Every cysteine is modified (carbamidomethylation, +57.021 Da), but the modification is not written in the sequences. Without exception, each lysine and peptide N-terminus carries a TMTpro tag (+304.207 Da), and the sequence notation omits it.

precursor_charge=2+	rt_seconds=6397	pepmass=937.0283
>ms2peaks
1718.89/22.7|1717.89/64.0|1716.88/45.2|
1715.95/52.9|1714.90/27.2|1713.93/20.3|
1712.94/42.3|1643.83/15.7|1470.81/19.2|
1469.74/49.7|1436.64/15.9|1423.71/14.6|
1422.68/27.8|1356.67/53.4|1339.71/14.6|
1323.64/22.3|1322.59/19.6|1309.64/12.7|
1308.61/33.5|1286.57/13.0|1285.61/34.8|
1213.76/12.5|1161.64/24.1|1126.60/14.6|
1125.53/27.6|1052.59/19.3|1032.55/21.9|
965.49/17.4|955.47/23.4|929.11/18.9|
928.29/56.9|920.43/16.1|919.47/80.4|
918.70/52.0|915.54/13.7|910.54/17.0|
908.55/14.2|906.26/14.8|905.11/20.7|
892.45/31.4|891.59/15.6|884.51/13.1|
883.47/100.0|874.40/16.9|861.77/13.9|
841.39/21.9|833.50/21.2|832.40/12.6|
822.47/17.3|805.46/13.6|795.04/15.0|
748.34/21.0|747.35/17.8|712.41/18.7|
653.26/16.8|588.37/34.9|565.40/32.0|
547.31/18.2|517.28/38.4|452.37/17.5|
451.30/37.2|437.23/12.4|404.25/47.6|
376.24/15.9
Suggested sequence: VLACGLNEFNK (99%)
Modifications: only the fixed ones
Elemental formula: C71[13C]14H139N17[15N]4O23S
Theoretical neutral mass: 1872.0424 Da
Mass error: -0.2 ppm
Cleavages seen: 10 of 10
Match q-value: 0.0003
Taxon: Homo sapiens
Fragment matches:
precursor-H2O^2	928.29
y9	1356.67
y10	1469.74
b1	404.25
b2	517.28
y1	451.30
b3	588.37
y8	1285.61
b9	1308.61
y2	565.40
b10	1422.68
y7	1125.53
b8	1161.64
y5	955.47
y4	841.39
b7	1032.55
b4	748.34
y10+i	1470.81
y3	712.41
y2-H2O	547.31
a1	376.24
y9-NH3	1339.71
y7+i	1126.60
b10+i	1423.71
b5	805.46
y8+i	1286.57
b9+i	1309.64

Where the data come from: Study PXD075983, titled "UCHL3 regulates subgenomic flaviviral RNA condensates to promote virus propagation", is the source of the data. The sample originates from Homo sapiens. The study asks which host proteins associate with Zika virus subgenomic flaviviral RNA (sfRNA) during infection. HEK293 cells expressing a BoxB-tagged sfRNA or a control RNA motif together with the BASU biotin ligase were infected with Zika virus or mock-infected, and biotinylated proteins were captured on streptavidin and quantified by isobaric-labelled LC-MS/MS. Sample conditions: strain: HEK293; material: streptavidin pulldown of cell lysate; extract: biotinylated proteins (BASU proximity labelling, streptavidin enrichment); mixed conditions: ZIKV sfRNA-BoxB or control RNA motif, Zika virus or mock infection. Digestion was done with trypsin. Measured on Q Exactive HF (CID). The fragment scans are low resolution (about ±0.5 m/z).